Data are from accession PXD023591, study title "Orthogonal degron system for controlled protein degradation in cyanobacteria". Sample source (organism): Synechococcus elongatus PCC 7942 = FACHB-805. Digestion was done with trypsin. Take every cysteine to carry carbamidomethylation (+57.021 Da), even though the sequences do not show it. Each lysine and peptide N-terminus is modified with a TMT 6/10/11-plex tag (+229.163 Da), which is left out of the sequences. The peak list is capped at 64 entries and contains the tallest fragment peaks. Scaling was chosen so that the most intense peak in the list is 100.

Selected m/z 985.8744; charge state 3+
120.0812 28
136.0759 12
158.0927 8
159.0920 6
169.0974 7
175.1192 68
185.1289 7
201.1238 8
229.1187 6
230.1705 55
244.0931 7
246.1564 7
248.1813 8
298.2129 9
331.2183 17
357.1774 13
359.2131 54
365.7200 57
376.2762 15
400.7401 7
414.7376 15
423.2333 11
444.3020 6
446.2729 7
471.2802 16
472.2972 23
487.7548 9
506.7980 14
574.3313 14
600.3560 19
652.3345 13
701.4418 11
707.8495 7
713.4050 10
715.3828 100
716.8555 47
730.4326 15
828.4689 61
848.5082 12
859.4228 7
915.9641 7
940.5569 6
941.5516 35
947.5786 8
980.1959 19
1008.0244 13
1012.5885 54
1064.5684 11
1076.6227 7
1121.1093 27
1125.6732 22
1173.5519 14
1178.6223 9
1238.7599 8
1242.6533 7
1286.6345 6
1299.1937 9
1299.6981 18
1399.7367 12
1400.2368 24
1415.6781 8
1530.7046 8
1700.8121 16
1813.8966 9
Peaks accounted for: 158.09: y1-17; 175.12: y1; 185.13: internal-IA; 201.12: internal-LS; 229.12: internal-DI; 230.17: intact tag; 244.09: internal-QD; 246.16: y2; 298.21: internal-IIA; 331.22: a1; 357.18: internal-LQD; 359.21: b1; 365.72: y6^2; 423.23: y7^2; 444.30: a2; 446.27: y4; 472.30: b2; 487.75: y8^2; 574.33: y5; 600.36: b3; 652.33: y11^2; 707.85: y12-18^2; 713.41: y6-17; 715.38: b4; 716.86: y12^2; 730.43: y6; 828.47: b5; 859.42: y15^2; 915.96: y16^2; 941.55: b6; 980.20: precursor-17^3; 1008.02: y18^2; 1012.59: b7; 1064.57: y19^2; 1121.11: y20^2; 1125.67: b8; 1173.55: y10-17; 1178.62: y21^2; 1238.76: b9; 1242.65: y22^2; 1286.63: y11-17; 1299.19: y23^2; 1299.70: y23^2 M+1; 1415.68: y12-17; 1530.70: y13-17; 1700.81: y15-17; 1813.90: y16-17
Call: ELQDIIAILGLDELSEEDRQTVAR, 0.90
Mods: only the fixed ones
Theoretical neutral mass: 2954.5763 Da
Precursor mass error: +8.5 ppm
Explained intensity: 82%
Cleavages seen: 18 of 23
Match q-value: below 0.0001
Source protein: ATP synthase subunit beta (atpD, Q31KS4)
Position in protein: 390-413
Taxon: Synechococcus elongatus
Precursor neutral mass: 2954.601 Da
Residues the ladder does not order: G10-D12, L14-E16, T21-V22